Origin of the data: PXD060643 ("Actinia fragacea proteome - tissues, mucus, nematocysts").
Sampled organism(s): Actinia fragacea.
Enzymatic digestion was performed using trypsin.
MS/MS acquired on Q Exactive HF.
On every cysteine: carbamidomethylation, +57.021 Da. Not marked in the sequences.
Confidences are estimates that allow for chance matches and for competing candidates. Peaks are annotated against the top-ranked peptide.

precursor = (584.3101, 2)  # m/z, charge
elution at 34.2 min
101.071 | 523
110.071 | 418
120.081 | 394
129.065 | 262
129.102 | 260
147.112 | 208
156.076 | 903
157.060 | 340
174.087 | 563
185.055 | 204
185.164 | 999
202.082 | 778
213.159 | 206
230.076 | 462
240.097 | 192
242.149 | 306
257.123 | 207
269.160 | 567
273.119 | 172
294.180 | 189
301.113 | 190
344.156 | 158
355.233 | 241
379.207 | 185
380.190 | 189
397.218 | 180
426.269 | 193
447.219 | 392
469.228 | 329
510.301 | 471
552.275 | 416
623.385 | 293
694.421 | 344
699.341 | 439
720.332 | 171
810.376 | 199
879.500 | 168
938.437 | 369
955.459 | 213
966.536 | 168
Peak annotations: 147.112 -> y1 +K, 294.180 -> y2 +F, 552.275 -> y5 +GSN, 699.341 -> y6 +F, 955.459 -> y8 +QQ, 213.159 -> b2 +LV, 129.102 -> y1-18, 810.376 -> y7-17, 938.437 -> y8-17, 469.228 -> y8-18^2+, 185.164 -> a2, 101.071 -> immonium Q, 120.081 -> immonium F
Ranked matches: {"LVQQFGSNFK": 0.99}
Precursor error: -2.4 ppm | Intensity explained: 35% | Cleavages seen: 5 of 9 | Protein match: GTP cyclohydrolase 1 feedback regulatory protein (LOC116296973, A0A6P8I8H8) | Precursor neutral mass: 1166.606 Da | Residues whose order the peaks leave open: L1-V2, G6-N8